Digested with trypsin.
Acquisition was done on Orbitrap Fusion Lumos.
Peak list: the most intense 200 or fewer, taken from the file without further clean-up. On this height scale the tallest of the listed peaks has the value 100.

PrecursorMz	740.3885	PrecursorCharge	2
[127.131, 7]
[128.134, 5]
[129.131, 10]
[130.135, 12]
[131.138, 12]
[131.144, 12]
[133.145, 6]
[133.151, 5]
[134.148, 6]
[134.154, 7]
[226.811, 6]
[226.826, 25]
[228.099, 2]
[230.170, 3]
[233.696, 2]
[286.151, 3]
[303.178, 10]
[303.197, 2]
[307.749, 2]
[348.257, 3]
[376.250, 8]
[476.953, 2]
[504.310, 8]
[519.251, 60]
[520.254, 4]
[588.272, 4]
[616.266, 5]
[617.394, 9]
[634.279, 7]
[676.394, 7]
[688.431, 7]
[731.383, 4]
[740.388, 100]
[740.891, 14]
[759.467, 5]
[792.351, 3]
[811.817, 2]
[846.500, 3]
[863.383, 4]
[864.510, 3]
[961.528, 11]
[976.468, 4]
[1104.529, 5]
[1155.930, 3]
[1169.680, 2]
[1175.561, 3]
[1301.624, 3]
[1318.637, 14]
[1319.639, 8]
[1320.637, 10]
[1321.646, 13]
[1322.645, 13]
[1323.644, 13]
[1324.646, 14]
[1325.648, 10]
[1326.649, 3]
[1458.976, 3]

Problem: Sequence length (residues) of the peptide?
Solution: Length: 12 residues.

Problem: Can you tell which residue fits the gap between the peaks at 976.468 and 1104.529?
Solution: gap=128.061; residue=glutamine (Q); residue mass=128.059

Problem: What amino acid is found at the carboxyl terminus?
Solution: Arginine, i.e. R.

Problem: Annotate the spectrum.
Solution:
303.178,y3 +AGR
519.251,y5 +SE
634.279,y6 +N(deam)
792.351,y8 +AS
863.383,y9 +A
976.468,y10 +L
1104.529,y11 +Q
376.250,b1 +(tmtpro)-A
504.310,b2 +Q
617.394,b3 +L
688.431,b4 +A
759.467,b5 +A
846.500,b6 +S
961.528,b7 +N(deam)
286.151,y3-NH3
616.266,y6-H2O
348.257,a1
731.383,p-H2O²⁺
740.388,p²⁺
127.131,tag reporter
128.134,tag reporter
129.131,tag reporter
130.135,tag reporter
131.138,tag reporter
131.144,tag reporter
133.145,tag reporter
133.151,tag reporter
134.148,tag reporter
134.154,tag reporter
520.254,y5 M+1
740.891,p²⁺ M+1

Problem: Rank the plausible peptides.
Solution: (tmtpro)-AQLAASN(deam)SEAGR [almost certain]

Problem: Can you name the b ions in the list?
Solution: b1, b2, b3, b4, b5, b6 and b7.

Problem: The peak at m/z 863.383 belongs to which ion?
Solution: The m/z 863.383 peak is y9, meaning the last 9 residues (AASNSEAGR), charge 1+.

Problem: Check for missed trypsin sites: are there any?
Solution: No missed sites.